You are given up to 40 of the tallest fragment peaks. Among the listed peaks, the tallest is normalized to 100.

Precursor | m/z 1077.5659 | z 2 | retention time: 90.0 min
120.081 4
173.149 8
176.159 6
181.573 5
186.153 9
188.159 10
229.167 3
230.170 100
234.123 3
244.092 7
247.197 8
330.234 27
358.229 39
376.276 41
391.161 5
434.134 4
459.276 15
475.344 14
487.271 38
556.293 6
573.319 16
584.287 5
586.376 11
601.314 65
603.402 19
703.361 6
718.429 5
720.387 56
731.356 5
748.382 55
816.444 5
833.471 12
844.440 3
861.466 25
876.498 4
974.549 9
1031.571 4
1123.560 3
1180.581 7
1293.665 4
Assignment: (tmt)-QENFILGSC(cam)GTDQVK(tmt), probability 99%
Chemical formula: C87[13C]8H154N22[15N]2O30S | Precursor mass error: -0.9 ppm | Matched intensity: 90% | Backbone bonds with an ion: 12 of 14 | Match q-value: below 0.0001
Annotation: 230.170 tag ion, 601.314 b3, 720.387 a4, 748.382 b4, 376.276 y1, 358.229 b1, 487.271 b2, 330.234 a1, 861.466 b5, 603.402 y3, 573.319 a3, 459.276 a2, 475.344 y2, 833.471 a5, 586.376 y3-NH3, 974.549 b6, 1180.581 y9, 244.092 EN internal, 718.429 y4, 584.287 b3-NH3, 391.161 ENF internal, 731.356 b4-NH3, 120.081 Imm-F, 876.498 y6, 1293.665 y10, 1031.571 b7, 434.134 C(cam)GTD internal, 844.440 b5-NH3, 1123.560 y8

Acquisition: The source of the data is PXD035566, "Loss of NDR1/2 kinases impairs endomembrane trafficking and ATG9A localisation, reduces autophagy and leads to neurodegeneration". The sample was obtained from Mus musculus. Experimental condition: strain: C57BL/6J background; material: hippocampus; time: postnatal day 20; extract: total proteome (phospho-enrichment flow-through), high-pH reversed-phase fraction; tmt mix: 5 control and 5 Ndr1/2 double knockout hippocampi; fraction: high-pH fraction 4. Enzyme: trypsin. The mass spectrometer used was Orbitrap Eclipse, with HCD as the fragmentation method.